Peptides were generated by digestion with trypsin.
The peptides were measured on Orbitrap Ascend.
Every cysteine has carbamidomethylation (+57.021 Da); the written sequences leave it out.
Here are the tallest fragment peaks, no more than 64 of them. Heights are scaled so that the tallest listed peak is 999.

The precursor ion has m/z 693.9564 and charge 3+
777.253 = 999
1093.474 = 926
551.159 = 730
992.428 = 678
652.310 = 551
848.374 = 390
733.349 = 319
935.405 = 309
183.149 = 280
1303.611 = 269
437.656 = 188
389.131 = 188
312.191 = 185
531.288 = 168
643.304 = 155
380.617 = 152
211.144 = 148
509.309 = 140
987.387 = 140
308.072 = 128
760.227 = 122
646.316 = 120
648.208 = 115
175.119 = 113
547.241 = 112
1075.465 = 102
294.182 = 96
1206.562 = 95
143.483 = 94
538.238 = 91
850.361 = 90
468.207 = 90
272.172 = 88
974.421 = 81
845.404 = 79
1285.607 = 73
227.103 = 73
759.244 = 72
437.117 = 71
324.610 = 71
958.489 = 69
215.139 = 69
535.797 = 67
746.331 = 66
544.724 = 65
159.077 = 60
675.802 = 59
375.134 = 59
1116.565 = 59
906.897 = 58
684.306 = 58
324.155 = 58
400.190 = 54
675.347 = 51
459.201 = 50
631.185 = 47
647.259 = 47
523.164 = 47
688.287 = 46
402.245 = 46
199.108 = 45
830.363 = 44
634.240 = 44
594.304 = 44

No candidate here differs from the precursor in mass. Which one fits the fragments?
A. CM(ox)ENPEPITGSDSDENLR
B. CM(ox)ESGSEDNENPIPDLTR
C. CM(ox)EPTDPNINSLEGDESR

Which one? A, CM(ox)ENPEPITGSDSDENLR. Ion matches (b and y): 20 for A, 3 for B and 3 for C.

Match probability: 99%
Fragment assignments: 777.25 [b6] | 1093.47 [y10] | 551.16 [b4] | 992.43 [y9] | 652.31 [y12²⁺] | 848.37 [y7] | 733.35 [y6] | 935.41 [y8] | 183.15 [PI-CO internal] | 1303.61 [y12] | 312.19 [PIT internal] | 531.29 [y4] | 643.30 [y12-H2O²⁺] | 211.14 [PI internal] | 987.39 [b8] | 308.07 [b2] | 760.23 [b6-NH3] | 646.32 [y5] | 648.21 [b5] | 175.12 [y1] | 547.24 [y10²⁺] | 1075.47 [y10-H2O] | 294.18 [PIT-H2O internal] | 1206.56 [y11] | 538.24 [y10-H2O²⁺] | 468.21 [y8²⁺] | 974.42 [y9-H2O] | 1285.61 [y12-H2O] | 227.10 [PE internal] | 759.24 [b6-H2O] | 437.12 [b3] | 215.14 [IT internal] | 159.08 [TG internal] | 324.16 [PEP internal] | 459.20 [y8-H2O²⁺] | 631.19 [b5-NH3] | 523.16 [a4] | 688.29 [prec-NH3³⁺] | 402.25 [y3] | 199.11 [PE-CO internal] | 830.36 [y7-H2O]